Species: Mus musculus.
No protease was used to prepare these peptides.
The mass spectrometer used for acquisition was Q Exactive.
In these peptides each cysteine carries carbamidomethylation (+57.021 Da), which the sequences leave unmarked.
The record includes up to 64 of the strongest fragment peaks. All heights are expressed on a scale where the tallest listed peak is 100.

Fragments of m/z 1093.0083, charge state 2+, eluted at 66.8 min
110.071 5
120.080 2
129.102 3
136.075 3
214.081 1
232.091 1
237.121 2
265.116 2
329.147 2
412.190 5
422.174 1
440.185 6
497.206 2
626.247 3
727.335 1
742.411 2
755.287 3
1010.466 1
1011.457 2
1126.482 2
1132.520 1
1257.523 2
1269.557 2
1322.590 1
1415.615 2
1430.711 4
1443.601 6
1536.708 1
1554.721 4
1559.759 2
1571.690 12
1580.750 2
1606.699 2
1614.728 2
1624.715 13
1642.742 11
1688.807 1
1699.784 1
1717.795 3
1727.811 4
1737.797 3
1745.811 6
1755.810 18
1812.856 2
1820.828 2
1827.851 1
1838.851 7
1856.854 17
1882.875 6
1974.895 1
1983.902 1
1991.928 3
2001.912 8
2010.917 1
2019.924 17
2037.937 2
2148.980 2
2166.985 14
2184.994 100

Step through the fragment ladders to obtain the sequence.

Charge 2+ and m/z 1093.0083 put the neutral mass of the precursor at 2184.002 Da.

y ions in order from the C-terminus, measured from water plus a proton (19.018):
y2 329.147: +310.129 = possibly F + Y
y? 742.411: +413.264 = a gap, not read here
y? 1430.711: +688.300 = a gap, not read here
y? 1559.759: +129.048 = E
y? 1688.807: +129.048 = E
y? 1745.811: +57.004 = G
y? 1882.875: +137.064 = H
y? 2010.917: +128.042 = possibly Q, or A + G
How far from the last y ion to MH+? 174.09 = a gap, not read here

b-ion ladder, read starting at the N-terminus, from a single proton (1.007):
b? 232.091: +231.084 = possibly A + C(+57.02)
b? 440.185: +208.094 = possibly A + H
b? 497.206: +57.021 = G
b? 626.247: +129.041 = E
b? 755.287: +129.040 = E
b? 1126.482: +371.195 = a gap, not read here
b? 1257.523: +131.041 = M
b? 1443.601: +186.078 = W
b? 1571.690: +128.089 = K
b? 1642.742: +71.052 = A
b? 1755.810: +113.068 = L/I
b? 1856.854: +101.044 = T
b? 2019.924: +163.070 = Y
Subtract the last b ion from the whole peptide (MH+, less water): 147.07 = F

From b 232.091, y 2010.917 and the neutral mass: 56.99 = G
From b 232.091, y 1882.875 and the neutral mass: 71.05 = A

The steps fix [174.09 Da]GAHGEE[371.195 Da]MWKALTYF, where a mass stands for residues that they leave open. L is written for L/I.

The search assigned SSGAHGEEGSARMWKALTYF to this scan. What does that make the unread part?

SS accounts for the 174.09 gap (calc. 174.064).
GSAR accounts for the 371.195 gap (calc. 371.192).
Whole peptide: calculated 2184.006 Da, measured 2184.002.

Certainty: 0.99
Ions assigned:
* 110.071 = immonium H
* 120.080 = immonium F
* 136.075 = immonium Y
* 214.081 = b3-H2O
* 232.091 = b3
* 237.121 = internal TY-CO
* 265.116 = internal TY
* 329.147 = y2
* 412.190 = y3-H2O
* 422.174 = b5-H2O
* 440.185 = b5
* 497.206 = b6
* 626.247 = b7
* 742.411 = y6
* 755.287 = b8
* 1010.466 = b19++
* 1126.482 = b12
* 1257.523 = b13
* 1430.711 = y12
* 1443.601 = b14
* 1559.759 = y13
* 1571.690 = b15
* 1614.728 = a16
* 1624.715 = b16-H2O
* 1642.742 = b16
* 1688.807 = y14
* 1727.811 = y15-H2O
* 1737.797 = b17-H2O
* 1745.811 = y15
* 1755.810 = b17
* 1838.851 = b18-H2O
* 1856.854 = b18
* 1882.875 = y16
* 1991.928 = a19
* 2001.912 = b19-H2O
* 2010.917 = y18
* 2019.924 = b19
* 2184.994 = p